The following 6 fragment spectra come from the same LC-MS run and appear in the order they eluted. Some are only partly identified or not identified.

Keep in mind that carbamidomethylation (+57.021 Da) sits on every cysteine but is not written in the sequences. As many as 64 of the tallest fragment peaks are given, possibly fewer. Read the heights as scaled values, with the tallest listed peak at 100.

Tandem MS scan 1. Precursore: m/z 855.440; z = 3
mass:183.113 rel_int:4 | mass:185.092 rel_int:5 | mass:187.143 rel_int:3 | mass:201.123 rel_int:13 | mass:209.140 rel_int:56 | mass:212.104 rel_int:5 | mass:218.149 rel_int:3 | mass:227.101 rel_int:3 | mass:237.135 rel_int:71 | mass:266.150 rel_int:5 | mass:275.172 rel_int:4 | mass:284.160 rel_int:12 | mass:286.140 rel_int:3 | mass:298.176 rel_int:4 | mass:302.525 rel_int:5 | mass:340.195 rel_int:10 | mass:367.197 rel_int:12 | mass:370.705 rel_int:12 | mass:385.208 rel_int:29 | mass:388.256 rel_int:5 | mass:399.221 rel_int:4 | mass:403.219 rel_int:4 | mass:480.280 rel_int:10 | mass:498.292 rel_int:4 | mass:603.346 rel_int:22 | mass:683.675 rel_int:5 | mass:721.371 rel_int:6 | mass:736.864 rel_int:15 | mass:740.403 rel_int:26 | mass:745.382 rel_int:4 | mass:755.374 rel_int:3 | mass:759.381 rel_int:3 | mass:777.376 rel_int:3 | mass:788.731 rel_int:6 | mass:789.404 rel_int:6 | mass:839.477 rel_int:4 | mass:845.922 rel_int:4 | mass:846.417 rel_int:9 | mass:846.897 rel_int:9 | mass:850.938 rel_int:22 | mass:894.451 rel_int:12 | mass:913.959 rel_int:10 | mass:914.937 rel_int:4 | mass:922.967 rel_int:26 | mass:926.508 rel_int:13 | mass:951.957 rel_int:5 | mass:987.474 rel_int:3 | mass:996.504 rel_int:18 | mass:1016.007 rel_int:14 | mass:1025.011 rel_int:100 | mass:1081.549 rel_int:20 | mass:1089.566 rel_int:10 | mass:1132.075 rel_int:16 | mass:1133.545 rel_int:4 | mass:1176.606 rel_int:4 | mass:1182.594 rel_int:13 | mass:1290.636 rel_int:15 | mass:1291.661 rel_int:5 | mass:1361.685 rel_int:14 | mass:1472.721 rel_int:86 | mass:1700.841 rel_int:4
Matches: {"VTTTIGFGSPNKANSYSVHGSALGAK": "99%"}
Elemental formula: C112H178N32O37
Bonds covered: 20 of 25
Interpreted peaks:
1025.011,y_21++
1472.721,y_15-NH3
237.135,int VH
209.140,int VH-CO
385.208,b_4-H2O
922.967,y_19++
740.403,y_8
850.938,y_17++
603.346,y_7
1081.549,y_22++
996.504,y_20++
1132.075,y_23++
736.864,y_15-NH3++
1290.636,y_13
1361.685,y_14
1016.007,y_21-H2O++
1182.594,y_24++
201.123,b_2
926.508,y_10
370.705,y_8++
894.451,y_18++
284.160,b_3-H2O
1089.566,y_11
913.959,y_19-H2O++
340.195,int PNK
788.731,y_24+++
185.092,int SP
388.256,y_4
212.104,int PN
1176.606,y_12
183.113,b_2-H2O
403.219,b_4
275.172,y_3
1700.841,y_17
839.477,y_9
745.382,y_15++
498.292,b_5-H2O
218.149,y_2

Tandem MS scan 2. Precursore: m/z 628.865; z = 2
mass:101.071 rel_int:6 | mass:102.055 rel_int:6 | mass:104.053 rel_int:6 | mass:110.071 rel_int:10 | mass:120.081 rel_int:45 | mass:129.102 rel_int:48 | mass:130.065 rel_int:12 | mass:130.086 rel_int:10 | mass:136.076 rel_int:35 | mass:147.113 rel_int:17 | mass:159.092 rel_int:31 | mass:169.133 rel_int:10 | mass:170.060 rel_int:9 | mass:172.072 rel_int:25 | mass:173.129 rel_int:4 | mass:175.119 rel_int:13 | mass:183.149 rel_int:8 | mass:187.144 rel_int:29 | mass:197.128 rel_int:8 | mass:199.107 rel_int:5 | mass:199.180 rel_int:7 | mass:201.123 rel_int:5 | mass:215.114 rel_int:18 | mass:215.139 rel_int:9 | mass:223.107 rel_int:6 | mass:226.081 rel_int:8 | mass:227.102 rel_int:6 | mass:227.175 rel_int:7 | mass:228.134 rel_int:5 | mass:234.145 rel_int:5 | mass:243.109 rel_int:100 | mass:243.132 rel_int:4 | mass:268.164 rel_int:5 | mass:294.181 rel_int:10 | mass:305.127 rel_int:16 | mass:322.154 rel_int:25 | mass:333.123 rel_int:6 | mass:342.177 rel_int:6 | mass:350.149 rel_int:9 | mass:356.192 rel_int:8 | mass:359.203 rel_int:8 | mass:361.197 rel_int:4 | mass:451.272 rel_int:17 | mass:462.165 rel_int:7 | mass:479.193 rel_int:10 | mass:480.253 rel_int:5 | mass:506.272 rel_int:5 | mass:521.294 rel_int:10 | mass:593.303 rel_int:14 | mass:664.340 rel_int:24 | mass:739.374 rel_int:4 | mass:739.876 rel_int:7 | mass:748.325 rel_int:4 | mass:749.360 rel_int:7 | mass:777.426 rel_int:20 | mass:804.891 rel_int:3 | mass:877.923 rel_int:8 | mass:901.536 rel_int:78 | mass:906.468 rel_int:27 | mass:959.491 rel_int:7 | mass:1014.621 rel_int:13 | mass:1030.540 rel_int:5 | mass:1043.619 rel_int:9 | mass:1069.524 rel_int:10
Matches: {"NGALPGIISLSSK": "90%"}
Elemental formula: C55H97N15O18
Bonds covered: 6 of 12
Interpreted peaks:
243.109,b_3
901.536,y_9
129.102,y_1-H2O
172.072,b_2
215.114,a_3
451.272,y_9++
147.113,y_1
1014.621,y_10
130.086,y_1-NH3
521.294,y_5
226.081,b_3-NH3
356.192,b_4
234.145,y_2
268.164,int LPG

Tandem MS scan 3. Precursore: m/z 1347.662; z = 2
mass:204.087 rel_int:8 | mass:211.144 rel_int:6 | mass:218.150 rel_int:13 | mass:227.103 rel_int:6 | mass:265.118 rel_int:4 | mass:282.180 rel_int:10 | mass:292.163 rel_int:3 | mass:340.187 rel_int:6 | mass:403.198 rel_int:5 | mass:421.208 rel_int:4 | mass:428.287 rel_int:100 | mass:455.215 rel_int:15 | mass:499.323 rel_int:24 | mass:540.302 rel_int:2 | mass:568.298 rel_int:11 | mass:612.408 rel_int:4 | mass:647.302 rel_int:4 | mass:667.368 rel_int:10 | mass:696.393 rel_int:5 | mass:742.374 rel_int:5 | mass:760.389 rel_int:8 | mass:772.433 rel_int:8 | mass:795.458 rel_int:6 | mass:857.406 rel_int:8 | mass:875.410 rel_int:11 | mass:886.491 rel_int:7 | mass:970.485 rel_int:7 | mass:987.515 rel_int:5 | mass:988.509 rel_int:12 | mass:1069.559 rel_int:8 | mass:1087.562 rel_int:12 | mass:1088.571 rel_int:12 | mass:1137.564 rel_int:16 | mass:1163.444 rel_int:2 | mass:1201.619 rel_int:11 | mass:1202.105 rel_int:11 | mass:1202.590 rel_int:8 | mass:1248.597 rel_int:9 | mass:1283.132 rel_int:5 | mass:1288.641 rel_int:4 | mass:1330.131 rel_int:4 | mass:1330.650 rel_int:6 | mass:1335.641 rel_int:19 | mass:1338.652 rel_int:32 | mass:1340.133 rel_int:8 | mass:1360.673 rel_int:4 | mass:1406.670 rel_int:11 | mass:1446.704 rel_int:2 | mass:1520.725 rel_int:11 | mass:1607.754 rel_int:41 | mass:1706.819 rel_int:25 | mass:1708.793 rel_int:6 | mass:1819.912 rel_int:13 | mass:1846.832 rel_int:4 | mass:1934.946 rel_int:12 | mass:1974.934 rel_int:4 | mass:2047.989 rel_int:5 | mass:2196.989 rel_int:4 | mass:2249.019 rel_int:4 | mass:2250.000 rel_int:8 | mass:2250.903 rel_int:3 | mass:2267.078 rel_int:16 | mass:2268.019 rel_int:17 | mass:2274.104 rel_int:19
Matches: {"EYKPELDIVSNASCTTNCLAPLAK": "99%"}
Elemental formula: C115H188N30O40S2
Bonds covered: 20 of 23
Interpreted peaks:
428.287,y_4
1607.754,y_15
1338.652,parent-H2O++
1706.819,y_16
499.323,y_5
1335.641,y_12
2274.104,y_21
1137.564,y_21++
455.215,int PELD
1819.912,y_17
218.150,y_2
1934.946,y_18
988.509,b_8
1088.571,y_10
1087.562,b_9
875.410,b_7
1406.670,y_13
1520.725,y_14
1201.619,y_22++
568.298,int PELDI
282.180,int LAP
667.368,int PELDIV
1248.597,y_11
2250.000,b_20-NH3
772.433,y_7
1069.559,b_9-H2O
857.406,b_7-H2O
760.389,b_6
970.485,b_8-H2O
886.491,y_8
340.187,int PEL
211.144,int PL
227.103,int PE
1283.132,y_23++
2047.989,y_19
742.374,b_6-H2O
403.198,b_3-H2O
987.515,y_9
647.302,b_5
612.408,y_6
421.208,b_3
2249.019,b_20-H2O
265.118,a_2
1288.641,b_11
292.163,int YK
1446.704,b_13

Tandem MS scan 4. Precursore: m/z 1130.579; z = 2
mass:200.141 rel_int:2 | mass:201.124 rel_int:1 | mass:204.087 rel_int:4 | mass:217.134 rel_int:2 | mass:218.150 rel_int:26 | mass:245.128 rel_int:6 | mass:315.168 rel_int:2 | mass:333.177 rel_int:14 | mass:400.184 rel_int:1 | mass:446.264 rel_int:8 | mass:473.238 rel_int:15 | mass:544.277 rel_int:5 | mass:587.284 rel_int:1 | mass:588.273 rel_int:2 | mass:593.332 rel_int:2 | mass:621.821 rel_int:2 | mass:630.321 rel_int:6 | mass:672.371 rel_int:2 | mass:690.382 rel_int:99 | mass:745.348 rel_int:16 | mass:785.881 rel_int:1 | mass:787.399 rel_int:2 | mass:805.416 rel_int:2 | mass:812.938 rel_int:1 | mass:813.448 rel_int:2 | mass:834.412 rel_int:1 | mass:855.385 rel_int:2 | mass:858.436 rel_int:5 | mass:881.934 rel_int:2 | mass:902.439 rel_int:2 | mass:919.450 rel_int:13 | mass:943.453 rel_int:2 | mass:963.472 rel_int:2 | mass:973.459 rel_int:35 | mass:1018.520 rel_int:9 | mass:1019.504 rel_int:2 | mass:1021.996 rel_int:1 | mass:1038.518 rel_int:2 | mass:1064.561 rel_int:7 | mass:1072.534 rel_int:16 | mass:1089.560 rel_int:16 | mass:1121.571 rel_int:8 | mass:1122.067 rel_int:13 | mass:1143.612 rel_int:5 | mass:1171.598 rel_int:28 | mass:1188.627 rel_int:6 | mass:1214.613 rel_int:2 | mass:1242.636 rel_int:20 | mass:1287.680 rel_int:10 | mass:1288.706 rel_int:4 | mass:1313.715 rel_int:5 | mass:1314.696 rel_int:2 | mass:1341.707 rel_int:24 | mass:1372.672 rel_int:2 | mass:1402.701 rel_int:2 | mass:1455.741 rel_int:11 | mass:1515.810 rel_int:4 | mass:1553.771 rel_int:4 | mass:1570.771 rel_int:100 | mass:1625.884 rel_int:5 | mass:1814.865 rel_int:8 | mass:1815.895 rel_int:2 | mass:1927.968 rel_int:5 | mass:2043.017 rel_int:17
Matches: {"VATSRDDVDVVAINDPFIDAK": "90%"}
Elemental formula: C98H158N26O35
Bonds covered: 9 of 20
Interpreted peaks:
1570.771,b_15
690.382,y_6
218.150,y_2
1341.707,b_13
2043.017,b_19
745.348,b_7
1072.534,y_20-NH3++
473.238,int DPFI
333.177,y_3
919.450,y_8
1122.067,parent-NH3++
1455.741,b_14
1121.571,parent-H2O++
446.264,y_4
1814.865,b_17
630.321,b_6
245.128,int PF
1927.968,b_18
544.277,int PFIDA
1515.810,y_14
1553.771,b_15-NH3
217.134,int PF-CO
805.416,y_7
200.141,y_2-H2O
593.332,y_5
672.371,y_6-H2O
902.439,y_8-NH3
787.399,y_7-H2O
315.168,y_3-H2O
785.881,b_15++
1021.996,b_19++
201.124,y_2-NH3
834.412,b_16++

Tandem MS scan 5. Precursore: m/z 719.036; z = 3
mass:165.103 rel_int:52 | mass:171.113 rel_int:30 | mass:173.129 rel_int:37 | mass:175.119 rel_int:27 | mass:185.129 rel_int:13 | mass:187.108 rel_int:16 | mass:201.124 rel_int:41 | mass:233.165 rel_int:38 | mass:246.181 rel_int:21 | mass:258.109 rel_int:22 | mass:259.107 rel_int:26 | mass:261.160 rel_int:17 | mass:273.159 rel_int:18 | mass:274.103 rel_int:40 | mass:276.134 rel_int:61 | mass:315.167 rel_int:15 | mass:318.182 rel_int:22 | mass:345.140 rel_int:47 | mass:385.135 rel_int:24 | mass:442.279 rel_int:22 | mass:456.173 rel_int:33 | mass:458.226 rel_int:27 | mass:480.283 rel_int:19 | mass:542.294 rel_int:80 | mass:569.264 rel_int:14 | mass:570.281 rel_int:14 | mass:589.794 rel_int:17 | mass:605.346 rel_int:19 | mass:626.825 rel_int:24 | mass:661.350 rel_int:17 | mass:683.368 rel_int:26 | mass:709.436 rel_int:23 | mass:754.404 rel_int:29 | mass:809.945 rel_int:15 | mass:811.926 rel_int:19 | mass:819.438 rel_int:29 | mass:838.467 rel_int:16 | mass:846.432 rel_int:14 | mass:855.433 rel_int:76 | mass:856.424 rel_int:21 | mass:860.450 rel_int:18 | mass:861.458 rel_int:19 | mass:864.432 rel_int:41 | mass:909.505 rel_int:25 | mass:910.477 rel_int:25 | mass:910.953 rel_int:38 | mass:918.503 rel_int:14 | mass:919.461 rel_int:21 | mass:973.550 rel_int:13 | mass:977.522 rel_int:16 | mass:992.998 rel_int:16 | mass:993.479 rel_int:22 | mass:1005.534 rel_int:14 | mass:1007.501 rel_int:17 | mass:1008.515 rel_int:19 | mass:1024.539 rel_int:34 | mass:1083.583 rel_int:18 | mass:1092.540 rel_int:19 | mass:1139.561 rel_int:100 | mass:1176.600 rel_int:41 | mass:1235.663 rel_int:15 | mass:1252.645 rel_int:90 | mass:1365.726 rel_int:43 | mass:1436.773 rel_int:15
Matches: {"(ac)-MEKYELVKDIGSGNFGVAR": "55%", "another sequence or form": "45%"}
Interpreted peaks:
864.432,y_9
175.119,y_1
1092.540,y_11
661.350,y_18+++
589.794,b_9++
977.522,y_10
846.432,y_9-H2O
918.503,y_17-NH3++

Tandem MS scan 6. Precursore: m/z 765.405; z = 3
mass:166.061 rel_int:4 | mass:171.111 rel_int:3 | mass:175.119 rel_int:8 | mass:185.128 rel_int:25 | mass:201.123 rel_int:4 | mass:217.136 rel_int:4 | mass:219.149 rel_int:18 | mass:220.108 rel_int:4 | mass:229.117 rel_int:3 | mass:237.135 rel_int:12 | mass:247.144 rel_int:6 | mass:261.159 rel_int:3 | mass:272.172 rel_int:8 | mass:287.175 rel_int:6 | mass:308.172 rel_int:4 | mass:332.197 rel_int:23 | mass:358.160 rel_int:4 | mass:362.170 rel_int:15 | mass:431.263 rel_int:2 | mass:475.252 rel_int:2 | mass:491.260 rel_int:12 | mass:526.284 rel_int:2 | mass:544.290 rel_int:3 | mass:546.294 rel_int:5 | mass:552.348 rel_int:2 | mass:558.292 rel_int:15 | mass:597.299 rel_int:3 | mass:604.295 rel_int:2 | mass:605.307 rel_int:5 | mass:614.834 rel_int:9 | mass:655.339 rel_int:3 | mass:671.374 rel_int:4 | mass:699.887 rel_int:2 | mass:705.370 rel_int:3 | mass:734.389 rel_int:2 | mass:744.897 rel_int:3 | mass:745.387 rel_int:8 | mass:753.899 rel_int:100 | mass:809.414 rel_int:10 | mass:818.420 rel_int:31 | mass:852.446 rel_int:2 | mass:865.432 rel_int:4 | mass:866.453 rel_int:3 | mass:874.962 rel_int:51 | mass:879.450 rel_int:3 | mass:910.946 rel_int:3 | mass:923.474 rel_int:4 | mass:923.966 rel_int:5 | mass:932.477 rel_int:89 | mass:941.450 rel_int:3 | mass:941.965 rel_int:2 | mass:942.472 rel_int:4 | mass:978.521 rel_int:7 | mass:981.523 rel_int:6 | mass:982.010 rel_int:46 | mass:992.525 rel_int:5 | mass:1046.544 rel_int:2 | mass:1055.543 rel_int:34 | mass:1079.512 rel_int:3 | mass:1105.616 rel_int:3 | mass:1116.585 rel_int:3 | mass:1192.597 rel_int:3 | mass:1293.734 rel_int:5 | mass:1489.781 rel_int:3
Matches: {"AIFVDLEPTVIDEVRTGTYR": "99%"}
Elemental formula: C103H164N26O33
Bonds covered: 10 of 19
Interpreted peaks:
753.899,y_13++
932.477,y_16++
874.962,y_15++
982.010,y_17++
1055.543,y_18++
818.420,y_14++
185.128,b_2
332.197,b_3
219.149,int FV-CO
362.170,int FVD
491.260,y_8++
809.414,y_14-H2O++
175.119,y_1
745.387,y_13-NH3++
247.144,int FV
923.966,y_16-NH3++
546.294,b_5
201.123,int TV
358.160,int DLE
923.474,y_16-H2O++
1192.597,y_10-NH3
866.453,y_15-NH3++
744.897,y_13-H2O++
229.117,int DL
1079.512,y_9-NH3
261.159,int IF
597.299,y_5
705.370,y_12++
526.284,int PTVID
1046.544,y_18-H2O++
431.263,b_4
475.252,int IFVD

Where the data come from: Enzymatic digestion was performed using trypsin. Mass spectrometer used: Q Exactive HF.